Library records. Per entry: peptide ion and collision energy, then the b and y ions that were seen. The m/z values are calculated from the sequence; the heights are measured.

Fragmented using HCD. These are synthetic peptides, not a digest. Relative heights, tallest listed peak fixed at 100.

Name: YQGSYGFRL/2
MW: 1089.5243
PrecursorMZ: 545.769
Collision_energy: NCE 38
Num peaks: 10
132.102 1 y1
288.203 4 y2
292.129 12 b2
349.151 3 b3
435.271 3 y3
492.293 24 y4
655.356 12 y5
742.388 12 y6
799.410 100 y7
927.468 13 y8

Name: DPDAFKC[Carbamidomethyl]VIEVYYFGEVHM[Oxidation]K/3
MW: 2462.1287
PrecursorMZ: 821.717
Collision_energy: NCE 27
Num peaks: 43
147.113 8 y1
213.087 8 b2
294.148 18 y2
328.114 13 b3
399.151 21 b4
431.207 26 y3
432.208 24 y7^2+
467.210 11 b8^2+
513.739 29 y8^2+
523.752 16 b9^2+
530.276 16 y4
546.219 16 b5
588.274 95 b10^2+
595.271 34 y9^2+
637.808 66 b11^2+
644.805 13 y10^2+
659.318 11 y5
674.314 5 b6
709.326 8 y11^2+
716.340 84 y6
719.340 32 b12^2+
765.869 13 y12^2+
800.871 8 b13^2+
815.403 3 y13^2+
834.345 8 b7
863.408 100 y7
874.405 3 b14^2+
895.418 5 y14^2+
933.413 26 b8
959.466 8 y15^2+
1026.471 79 y8
1033.000 8 y16^2+
1046.498 21 b9
1068.518 5 y17^2+
1085.501 8 b18^2+
1126.032 5 y18^2+
1175.540 47 b10
1189.535 50 y9
1274.609 37 b11
1288.603 11 y10
1417.646 11 y11
1437.672 13 b12
1600.735 3 b13

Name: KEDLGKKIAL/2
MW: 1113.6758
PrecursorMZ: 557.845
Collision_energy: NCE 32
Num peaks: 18
132.102 27 y1
203.139 50 y2
258.145 15 b2
373.172 27 b3
400.237 29 b7^2+
429.276 8 y8^2+
444.318 21 y4
456.779 79 b8^2+
486.256 15 b4
492.298 100 b9^2+
543.277 8 b5
629.434 31 y6
671.372 54 b6
742.519 23 y7
799.467 44 b7
857.545 42 y8
912.551 37 b8
986.588 33 y9

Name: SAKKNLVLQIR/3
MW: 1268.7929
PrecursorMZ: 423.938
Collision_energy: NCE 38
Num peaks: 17
159.076 15 b2
175.119 37 y1
265.158 2 b5^2+
287.171 3 b3
288.203 18 y2
321.700 4 b6^2+
371.235 3 b7^2+
415.266 4 b4
416.262 42 y3
492.322 1 y8^2+
529.346 100 y4
556.369 1 y9^2+
628.414 17 y5
642.393 6 b6
741.498 4 y6
855.541 5 y7
983.636 2 y8